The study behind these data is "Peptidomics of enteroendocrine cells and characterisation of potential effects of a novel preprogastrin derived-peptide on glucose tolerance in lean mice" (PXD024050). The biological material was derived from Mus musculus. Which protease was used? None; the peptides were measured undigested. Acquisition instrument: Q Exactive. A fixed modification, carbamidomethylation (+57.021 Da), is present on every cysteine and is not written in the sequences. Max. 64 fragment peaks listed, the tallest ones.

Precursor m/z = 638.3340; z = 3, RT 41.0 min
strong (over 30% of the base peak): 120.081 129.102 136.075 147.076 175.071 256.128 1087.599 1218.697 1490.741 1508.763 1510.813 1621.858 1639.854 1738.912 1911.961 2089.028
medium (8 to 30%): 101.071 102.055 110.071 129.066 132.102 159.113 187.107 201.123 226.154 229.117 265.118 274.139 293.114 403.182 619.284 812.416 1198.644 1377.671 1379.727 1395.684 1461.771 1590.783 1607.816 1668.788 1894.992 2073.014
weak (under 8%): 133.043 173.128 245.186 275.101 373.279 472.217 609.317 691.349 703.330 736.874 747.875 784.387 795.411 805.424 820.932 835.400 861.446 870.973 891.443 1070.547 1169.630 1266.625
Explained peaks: 132.10 = y(1) +L | 245.19 = y(2) +I | 373.28 = y(3) +K | 1218.70 = y(10) | 1510.81 = y(12) +YE | 1639.85 = y(13) +E | 1738.91 = y(14) +V | 175.07 = b(2) +SS | 274.14 = b(3) +V | 403.18 = b(4) +E | 891.44 = b(15)²⁺ | 1621.86 = y(13)-H2O | 861.45 = y(14)-NH3²⁺ | 256.13 = b(3)-H2O | 147.08 = a(2) | 159.11 = int(SV-CO) | 187.11 = int(SV) | 201.12 = int(VE-CO) | 226.15 = int(PK) | 229.12 = int(VE) | 265.12 = int(EY-CO) | 275.10 = int(EY-H2O) | 293.11 = int(EY) | 102.06 = imm(E) | 120.08 = imm(F) | 136.08 = imm(Y)
Peptide: SSVEYEPKEKTFDKIL
Estimated probability: 90%
Modifications: none; Molecular formula: C87H137N19O29; Calculated monoisotopic mass: 1911.9830 Da; Share of listed intensity explained: 54%; Bonds covered: 7 of 15; Protein match: Propionyl-CoA carboxylase alpha chain, mitochondrial (Pcca, Q91ZA3); Protein positions: 48-63; Species: Mus musculus